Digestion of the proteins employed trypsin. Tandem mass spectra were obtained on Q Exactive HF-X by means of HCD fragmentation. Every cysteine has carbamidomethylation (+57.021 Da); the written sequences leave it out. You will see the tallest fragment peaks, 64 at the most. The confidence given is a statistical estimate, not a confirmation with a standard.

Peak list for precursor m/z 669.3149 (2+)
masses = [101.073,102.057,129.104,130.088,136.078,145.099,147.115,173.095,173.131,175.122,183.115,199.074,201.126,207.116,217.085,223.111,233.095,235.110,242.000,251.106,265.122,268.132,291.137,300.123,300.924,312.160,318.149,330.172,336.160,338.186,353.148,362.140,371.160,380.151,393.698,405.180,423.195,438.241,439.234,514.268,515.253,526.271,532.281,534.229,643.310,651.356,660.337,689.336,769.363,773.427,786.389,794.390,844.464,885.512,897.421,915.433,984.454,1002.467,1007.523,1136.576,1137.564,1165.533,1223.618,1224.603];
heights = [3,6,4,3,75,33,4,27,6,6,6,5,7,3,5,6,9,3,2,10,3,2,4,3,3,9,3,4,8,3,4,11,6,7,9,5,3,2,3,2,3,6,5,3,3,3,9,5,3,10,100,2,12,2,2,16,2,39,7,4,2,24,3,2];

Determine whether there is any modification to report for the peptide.
No reportable modification.

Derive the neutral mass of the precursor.
Multiplying (m/z − 1.00728) by 2 gives a neutral mass of 1336.615 Da.

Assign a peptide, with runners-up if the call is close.
TAYSEPYSTYR (0.99)

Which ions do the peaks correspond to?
{"786.39": "y6", "136.08": "Imm-Y", "1002.47": "y8", "145.10": "a2", "173.10": "b2", "1165.53": "y9", "915.43": "y7", "362.14": "int YSE-H2O", "251.11": "int YS", "393.70": "y6 2+", "233.10": "int YS-H2O", "336.16": "b3", "380.15": "int YSE", "526.27": "y4", "102.06": "Imm-E", "223.11": "int YS-CO", "175.12": "y1", "405.18": "b4-H2O", "217.09": "int SE", "689.34": "y5", "199.07": "int SE-H2O", "534.23": "b5-H2O", "423.20": "b4", "769.36": "y6-NH3", "235.11": "int AY", "318.15": "b3-H2O", "439.23": "y3", "207.12": "int AY-CO", "265.12": "int TY", "338.19": "y2", "984.45": "y8-H2O", "897.42": "y7-H2O"}
Another precursor seems to contribute: LSEYALQQQEK, charge 2, m/z 668.85; its peaks: y1 147.12, b2 201.13, b3 330.17, y4 532.28, y5 660.34, y6 773.43, y7 844.46, y8 1007.52, y9 1136.58